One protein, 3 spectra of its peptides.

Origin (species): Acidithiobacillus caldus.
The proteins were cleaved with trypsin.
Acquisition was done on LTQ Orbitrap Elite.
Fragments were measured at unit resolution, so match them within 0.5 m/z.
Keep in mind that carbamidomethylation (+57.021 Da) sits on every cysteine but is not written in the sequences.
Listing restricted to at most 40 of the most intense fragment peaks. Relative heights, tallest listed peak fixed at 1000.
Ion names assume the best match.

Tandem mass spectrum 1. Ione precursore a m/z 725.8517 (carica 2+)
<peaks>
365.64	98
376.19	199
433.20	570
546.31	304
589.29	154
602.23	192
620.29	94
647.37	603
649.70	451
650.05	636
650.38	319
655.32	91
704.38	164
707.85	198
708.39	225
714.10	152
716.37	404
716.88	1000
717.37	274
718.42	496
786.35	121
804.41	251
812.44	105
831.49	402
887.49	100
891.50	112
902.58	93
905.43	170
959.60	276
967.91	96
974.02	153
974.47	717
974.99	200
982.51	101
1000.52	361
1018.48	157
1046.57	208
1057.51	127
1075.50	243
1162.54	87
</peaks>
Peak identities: 376.19 y4; 433.20 y5; 546.31 y6; 647.37 y7; 718.42 y8; 831.49 y9; 902.58 y10; 959.60 y11; 1046.57 y12; 589.29 y13²⁺; 620.29 b7; 804.41 b9; 905.43 b10; 1018.48 b11; 1075.50 b12; 1162.54 b13; 602.23 b7-H2O; 786.35 b9-H2O; 887.49 b10-H2O; 1000.52 b11-H2O; 1057.51 b12-H2O; 716.88 p-H2O²⁺
Best candidate: SADMSGALATIGSGGR (99%)

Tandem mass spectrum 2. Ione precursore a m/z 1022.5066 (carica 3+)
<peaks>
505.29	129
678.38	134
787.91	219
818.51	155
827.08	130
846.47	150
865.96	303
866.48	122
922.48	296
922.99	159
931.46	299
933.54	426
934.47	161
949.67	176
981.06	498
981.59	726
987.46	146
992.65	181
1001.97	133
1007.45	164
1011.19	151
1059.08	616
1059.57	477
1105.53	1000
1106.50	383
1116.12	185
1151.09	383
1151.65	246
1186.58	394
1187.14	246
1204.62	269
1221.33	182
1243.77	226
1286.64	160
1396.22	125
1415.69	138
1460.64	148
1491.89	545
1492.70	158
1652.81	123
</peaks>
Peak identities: 505.29 y4; 846.47 y7; 933.54 y8; 1105.53 y10; 1204.62 y11; 787.91 y14²⁺; 865.96 y15²⁺; 987.46 y17²⁺; 1059.08 y19²⁺; 1151.09 y21²⁺; 1186.58 y22²⁺; 1286.64 y24²⁺; 949.67 b10; 1491.89 b15; 981.06 b19²⁺; 818.51 b9-H2O; 922.48 y16²⁺ or b18-H2O²⁺; 934.47 y8 13C; 1106.50 y10 13C; 1492.70 b15 13C
Best candidate: AGFFASLAALSGELRCPLVGDSPEDMVQK (99%)

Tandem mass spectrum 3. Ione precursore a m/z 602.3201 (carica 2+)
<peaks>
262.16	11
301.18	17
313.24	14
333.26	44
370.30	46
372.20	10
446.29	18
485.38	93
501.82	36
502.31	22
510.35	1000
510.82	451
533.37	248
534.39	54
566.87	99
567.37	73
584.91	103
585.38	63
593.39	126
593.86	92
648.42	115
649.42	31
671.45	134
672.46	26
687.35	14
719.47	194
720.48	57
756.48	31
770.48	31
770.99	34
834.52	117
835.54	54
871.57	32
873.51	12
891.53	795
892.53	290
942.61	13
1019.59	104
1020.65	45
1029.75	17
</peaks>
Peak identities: 262.16 y2; 333.26 y3; 533.37 y5; 648.42 y6; 719.47 y7; 834.52 y8; 891.53 y9; 1019.59 y10; 510.35 y10²⁺; 566.87 y11²⁺; 370.30 b4; 485.38 b5; 671.45 b7; 871.57 b9; 942.61 b10; 873.51 y9-H2O; 593.39 p-H2O²⁺; 534.39 y5 13C; 649.42 y6 13C; 672.46 b7 13C; 720.48 y7 13C; 835.54 y8 13C; 892.53 y9 13C; 1020.65 y10 13C
Best candidate: ALKGDADSIASR (99%)

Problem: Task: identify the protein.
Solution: Uncharacterized protein (BAE27_08040, A0A1E7YMT1).

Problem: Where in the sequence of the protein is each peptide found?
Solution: AGFFASLAALSGELRCPLVGDSPEDMVQK (118-146), SADMSGALATIGSGGR (244-259), ALKGDADSIASR (441-452).

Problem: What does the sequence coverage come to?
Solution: 57/567 residues (10%).